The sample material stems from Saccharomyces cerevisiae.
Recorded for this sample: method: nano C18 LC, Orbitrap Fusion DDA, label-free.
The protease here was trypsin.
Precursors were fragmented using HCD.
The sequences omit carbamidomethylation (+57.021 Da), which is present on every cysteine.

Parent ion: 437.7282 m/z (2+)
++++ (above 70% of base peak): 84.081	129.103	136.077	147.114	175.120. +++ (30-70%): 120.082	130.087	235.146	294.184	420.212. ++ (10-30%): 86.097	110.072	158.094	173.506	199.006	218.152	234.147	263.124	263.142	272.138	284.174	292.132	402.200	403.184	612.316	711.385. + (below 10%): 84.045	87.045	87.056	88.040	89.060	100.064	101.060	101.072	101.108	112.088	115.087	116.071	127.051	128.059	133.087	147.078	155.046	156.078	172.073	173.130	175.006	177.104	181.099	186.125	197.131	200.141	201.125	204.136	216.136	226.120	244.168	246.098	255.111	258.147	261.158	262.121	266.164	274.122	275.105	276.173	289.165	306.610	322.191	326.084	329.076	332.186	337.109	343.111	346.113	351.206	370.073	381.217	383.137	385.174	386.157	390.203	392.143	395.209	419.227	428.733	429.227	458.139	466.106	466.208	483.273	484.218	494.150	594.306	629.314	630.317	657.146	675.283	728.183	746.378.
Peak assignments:
mz,ion
147.114,y1 +K
284.174,y2 +H
483.273,y4 +AQ
612.316,y5 +E
711.385,y6 +V
263.142,b2 +YV
129.103,y1-H2O
130.087,y1-NH3
266.164,y2-H2O
395.209,y3-NH3
594.306,y5-H2O
235.146,a2
466.208,internal-EAQH
84.045,imm E-H2O
84.081,imm K-NH3
101.072,imm Q
101.108,imm K
110.072,imm H
136.077,imm Y
Candidate: YVEAQHK
ID confidence: very likely
Modified residues: none
Monoisotopic mass: 873.4345 Da
Explained intensity: 45%
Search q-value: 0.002
Residues the ladder does not order: A4-Q5